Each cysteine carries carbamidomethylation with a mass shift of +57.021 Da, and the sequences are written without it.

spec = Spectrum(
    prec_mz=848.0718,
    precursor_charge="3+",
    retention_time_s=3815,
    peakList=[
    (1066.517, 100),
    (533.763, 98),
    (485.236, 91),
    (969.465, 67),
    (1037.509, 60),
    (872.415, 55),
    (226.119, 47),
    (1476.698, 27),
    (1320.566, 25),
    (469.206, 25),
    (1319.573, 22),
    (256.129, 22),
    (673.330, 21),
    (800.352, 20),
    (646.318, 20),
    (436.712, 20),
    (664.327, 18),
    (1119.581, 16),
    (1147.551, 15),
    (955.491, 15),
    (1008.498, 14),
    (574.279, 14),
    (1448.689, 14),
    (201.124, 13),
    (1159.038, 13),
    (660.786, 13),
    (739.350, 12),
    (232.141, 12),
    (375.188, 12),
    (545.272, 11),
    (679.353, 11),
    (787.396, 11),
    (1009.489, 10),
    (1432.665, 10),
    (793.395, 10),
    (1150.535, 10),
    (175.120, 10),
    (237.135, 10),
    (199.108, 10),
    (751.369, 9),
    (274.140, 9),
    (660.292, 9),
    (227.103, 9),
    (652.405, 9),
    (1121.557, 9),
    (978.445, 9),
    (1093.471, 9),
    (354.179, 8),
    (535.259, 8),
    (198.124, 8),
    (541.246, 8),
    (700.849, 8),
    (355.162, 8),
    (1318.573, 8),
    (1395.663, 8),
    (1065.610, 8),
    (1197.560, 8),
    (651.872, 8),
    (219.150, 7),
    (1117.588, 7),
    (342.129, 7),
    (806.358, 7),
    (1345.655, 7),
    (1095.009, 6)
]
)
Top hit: PQQDPARPQEPTMPPPETPSEGR [99%]
Formula: C107H168N32O38S | Backbone bonds with an ion: 13 of 22
Marked peaks: 175.120: y1; 198.124: a2; 199.108: internal PT; 226.119: b2; 227.103: internal EP; 232.141: y2; 354.179: b3; 355.162: internal PQE; 436.712: y8 2+; 469.206: b4; 485.236: y9 2+; 533.763: y10 2+; 545.272: y5; 574.279: b10 2+; 646.318: y6; 664.327: b12-H2O 2+; 673.330: b12 2+; 679.353: internal PARPQE; 793.395: b7; 872.415: y8; 969.465: y9; 1037.509: y19 2+; 1066.517: y10; 1147.551: b10; 1150.535: y21-NH3 2+; 1197.560: y11; 1345.655: b12; 1395.663: y13; 1476.698: b13

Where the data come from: Proteins were proteolysed with trypsin. Mass spectrometer Q Exactive HF, fragmentation HCD.